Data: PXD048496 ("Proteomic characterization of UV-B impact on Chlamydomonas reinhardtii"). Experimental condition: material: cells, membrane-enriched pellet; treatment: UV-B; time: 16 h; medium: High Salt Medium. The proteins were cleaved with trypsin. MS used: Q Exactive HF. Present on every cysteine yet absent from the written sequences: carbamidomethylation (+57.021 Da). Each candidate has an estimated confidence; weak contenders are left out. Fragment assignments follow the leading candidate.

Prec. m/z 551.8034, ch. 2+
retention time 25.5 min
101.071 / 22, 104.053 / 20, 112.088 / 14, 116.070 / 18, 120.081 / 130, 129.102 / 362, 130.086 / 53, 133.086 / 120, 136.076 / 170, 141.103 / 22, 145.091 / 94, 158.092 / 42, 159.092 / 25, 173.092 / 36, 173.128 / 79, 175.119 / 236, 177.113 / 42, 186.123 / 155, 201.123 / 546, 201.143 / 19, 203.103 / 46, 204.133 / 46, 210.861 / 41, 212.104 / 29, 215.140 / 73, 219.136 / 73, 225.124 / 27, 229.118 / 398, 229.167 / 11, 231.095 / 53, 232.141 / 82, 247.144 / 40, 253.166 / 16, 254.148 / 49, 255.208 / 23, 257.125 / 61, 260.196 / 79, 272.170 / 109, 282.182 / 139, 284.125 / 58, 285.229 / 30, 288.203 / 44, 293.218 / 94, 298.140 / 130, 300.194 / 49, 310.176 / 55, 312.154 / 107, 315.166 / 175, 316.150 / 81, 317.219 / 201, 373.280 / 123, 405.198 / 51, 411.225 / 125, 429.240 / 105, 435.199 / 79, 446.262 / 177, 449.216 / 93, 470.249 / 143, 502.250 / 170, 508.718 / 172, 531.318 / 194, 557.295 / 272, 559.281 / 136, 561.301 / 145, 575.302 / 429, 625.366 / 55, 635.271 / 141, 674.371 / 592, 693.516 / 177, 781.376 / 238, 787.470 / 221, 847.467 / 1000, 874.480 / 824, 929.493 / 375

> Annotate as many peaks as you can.
ion	m/z
y2 +KI	260.196
y3 +G	317.219
y4 +E	446.262
y5 +E	575.302
y6 +V	674.371
y8 +SL	874.480
b2 +VE	229.118
b3 +S	316.150
b4 +L	429.240
y3-NH3	300.194
y5-H2O	557.295
b3-H2O	298.140
b4-H2O	411.225
a2	201.123
int EGK	315.166

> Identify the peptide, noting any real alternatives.
VESLVEEGKI - firm, 99%

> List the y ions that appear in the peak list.
y2, y3, y4, y5, y6 and y8.

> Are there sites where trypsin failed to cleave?
1: after K9.